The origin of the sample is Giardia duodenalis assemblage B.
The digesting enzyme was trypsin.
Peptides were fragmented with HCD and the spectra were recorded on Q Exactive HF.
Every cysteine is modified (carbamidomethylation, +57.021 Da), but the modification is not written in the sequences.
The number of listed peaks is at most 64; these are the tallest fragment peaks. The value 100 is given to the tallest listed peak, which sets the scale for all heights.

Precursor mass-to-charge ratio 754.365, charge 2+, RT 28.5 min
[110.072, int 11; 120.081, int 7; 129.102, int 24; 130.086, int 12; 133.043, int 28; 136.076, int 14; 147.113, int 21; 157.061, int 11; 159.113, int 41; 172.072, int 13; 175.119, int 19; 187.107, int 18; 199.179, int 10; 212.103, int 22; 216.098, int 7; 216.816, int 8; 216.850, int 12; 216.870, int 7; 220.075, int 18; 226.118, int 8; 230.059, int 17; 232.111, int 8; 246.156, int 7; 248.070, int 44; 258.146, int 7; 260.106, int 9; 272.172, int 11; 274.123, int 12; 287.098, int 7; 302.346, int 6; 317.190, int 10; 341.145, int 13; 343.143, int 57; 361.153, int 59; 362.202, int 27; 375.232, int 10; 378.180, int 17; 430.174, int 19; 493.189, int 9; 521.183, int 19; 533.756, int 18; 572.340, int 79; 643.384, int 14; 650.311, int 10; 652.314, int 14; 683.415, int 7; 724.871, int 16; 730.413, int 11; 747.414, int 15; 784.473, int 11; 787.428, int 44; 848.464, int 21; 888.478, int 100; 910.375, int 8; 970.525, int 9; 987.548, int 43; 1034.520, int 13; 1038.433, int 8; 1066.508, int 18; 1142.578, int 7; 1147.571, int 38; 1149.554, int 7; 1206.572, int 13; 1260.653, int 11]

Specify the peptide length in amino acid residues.
It has 14 residues.

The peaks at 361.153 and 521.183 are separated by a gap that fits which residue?
The match is cysteine (C) with carbamidomethylation: gap 160.030, residue mass 160.031.

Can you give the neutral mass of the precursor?
In daltons, 1506.715, from (m/z − 1.00728) × 2.

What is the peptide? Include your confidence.
CSLCVTGSAPLSQK
Probability: 99%
Close rivals: none in contention

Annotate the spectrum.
{"147.113": "y1 +K", "362.202": "y3 +SQ", "572.340": "y5 +PL", "643.384": "y6 +A", "730.413": "y7 +S", "787.428": "y8 +G", "888.478": "y9 +T", "987.548": "y10 +V", "1147.571": "y11 +C", "1260.653": "y12 +L", "248.070": "b2 +CS", "361.153": "b3 +L", "521.183": "b4 +C", "129.102": "y1-H2O", "130.086": "y1-NH3", "258.146": "y2-NH3", "970.525": "y10-NH3", "230.059": "b2-H2O", "343.143": "b3-H2O", "133.043": "a1", "220.075": "a2", "493.189": "a4", "216.098": "int(SQ)", "232.111": "int(CV-CO)", "260.106": "int(CV)", "274.123": "int(LC)"}

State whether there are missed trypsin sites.
The peptide contains none.

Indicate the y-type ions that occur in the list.
y1, y3, y5, y6, y7, y8, y9, y10, y11 and y12.

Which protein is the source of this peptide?
Long chain fatty acid CoA ligase 5 (QR46_4616, A0A132NMV2), residues 524 to 537.